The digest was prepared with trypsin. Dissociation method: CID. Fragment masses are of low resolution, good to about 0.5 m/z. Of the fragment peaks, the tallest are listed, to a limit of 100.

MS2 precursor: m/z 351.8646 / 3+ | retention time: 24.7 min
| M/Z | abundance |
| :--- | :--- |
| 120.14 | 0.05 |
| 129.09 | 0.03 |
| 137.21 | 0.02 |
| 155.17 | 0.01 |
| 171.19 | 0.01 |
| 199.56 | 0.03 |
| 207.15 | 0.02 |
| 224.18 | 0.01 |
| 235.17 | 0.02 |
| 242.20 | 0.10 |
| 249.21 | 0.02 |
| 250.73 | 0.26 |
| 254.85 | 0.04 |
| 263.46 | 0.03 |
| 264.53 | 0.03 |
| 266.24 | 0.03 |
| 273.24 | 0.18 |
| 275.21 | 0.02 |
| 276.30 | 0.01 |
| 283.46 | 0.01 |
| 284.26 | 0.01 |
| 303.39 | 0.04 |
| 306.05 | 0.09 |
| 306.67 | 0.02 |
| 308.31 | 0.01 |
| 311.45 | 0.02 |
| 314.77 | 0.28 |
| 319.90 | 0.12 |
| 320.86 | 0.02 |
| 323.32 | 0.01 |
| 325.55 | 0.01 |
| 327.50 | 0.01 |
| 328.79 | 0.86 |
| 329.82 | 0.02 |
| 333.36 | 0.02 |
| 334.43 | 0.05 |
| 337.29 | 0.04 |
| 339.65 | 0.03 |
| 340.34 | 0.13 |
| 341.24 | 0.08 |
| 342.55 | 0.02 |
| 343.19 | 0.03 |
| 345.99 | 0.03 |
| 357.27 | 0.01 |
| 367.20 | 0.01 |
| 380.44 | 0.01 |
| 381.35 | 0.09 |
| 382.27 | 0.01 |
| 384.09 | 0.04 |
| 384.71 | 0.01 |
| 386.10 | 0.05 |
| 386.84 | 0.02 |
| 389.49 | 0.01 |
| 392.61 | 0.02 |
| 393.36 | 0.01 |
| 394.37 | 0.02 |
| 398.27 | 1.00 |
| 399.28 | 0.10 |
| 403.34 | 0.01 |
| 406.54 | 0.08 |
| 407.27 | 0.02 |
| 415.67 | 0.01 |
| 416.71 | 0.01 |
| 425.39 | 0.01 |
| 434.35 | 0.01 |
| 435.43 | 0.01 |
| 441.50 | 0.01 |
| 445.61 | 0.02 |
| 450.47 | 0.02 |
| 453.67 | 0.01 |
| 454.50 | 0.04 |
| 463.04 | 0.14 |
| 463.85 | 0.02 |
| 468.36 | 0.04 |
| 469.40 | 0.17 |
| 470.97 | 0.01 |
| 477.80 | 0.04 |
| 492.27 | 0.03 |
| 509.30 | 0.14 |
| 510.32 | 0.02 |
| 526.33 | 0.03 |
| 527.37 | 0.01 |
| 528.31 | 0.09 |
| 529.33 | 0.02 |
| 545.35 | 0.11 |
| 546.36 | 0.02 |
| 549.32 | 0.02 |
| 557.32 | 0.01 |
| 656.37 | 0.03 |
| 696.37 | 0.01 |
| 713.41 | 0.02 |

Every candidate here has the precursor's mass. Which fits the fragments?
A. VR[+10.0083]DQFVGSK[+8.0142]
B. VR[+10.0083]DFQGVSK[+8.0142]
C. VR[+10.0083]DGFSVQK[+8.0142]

Choice B, VR[+10.0083]DFQGVSK[+8.0142].

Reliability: secure, 99%
Peak identities:
- y4+, 398.27
- b5++, 328.79
- y5-NH3+, 509.30
- b5-H2O++, 319.90
- y4+ iso1, 399.28
- y2+, 242.20
- b4+, 528.31
- b3+, 381.35
- b7++, 406.54
- y3+, 341.24
- immonium F, 120.14
- y8++, 477.80
- y6++, 337.29
- y5+, 526.33
- b2+, 266.24
- y4++, 199.56
- b5+, 656.37
- b4+ iso1, 529.33
- y5+ iso1, 527.37
- b3+ iso1, 382.27